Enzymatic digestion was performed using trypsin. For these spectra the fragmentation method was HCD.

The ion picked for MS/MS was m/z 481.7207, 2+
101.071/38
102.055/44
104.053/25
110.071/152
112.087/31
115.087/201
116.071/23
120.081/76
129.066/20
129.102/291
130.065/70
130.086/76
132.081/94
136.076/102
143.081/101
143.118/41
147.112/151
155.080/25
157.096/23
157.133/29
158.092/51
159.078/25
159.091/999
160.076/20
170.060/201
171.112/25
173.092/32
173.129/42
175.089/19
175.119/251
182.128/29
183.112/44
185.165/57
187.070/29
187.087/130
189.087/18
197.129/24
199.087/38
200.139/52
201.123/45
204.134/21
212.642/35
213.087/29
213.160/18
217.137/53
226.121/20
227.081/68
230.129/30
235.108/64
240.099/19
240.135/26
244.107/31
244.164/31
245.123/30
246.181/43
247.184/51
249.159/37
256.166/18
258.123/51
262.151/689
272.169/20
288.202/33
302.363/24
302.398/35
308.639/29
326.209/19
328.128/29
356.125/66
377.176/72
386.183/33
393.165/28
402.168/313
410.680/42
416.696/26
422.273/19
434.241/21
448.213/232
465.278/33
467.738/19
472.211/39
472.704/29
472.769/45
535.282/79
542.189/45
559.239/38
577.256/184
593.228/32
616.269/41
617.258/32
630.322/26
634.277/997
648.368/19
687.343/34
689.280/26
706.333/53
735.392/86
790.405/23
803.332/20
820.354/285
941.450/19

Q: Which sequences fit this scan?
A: AAWGEADSR (confidence 0.99)

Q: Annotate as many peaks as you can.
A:
102.06: immonium E
112.09: immonium R-NH3
115.09: a2
143.08: b2
158.09: y1-NH3
159.08: internal GE-CO
159.09: immonium W
175.12: y1
187.07: internal GE
230.13: internal AW-CO
244.11: internal WG
245.12: y2-NH3
258.12: internal AW
262.15: y2
308.64: y6-H2O^2
377.18: y3
386.18: b4
402.17: y7-NH3^2
410.68: y7^2
448.21: y4
577.26: y5
616.27: y6-H2O
634.28: y6
803.33: y7-NH3
820.35: y7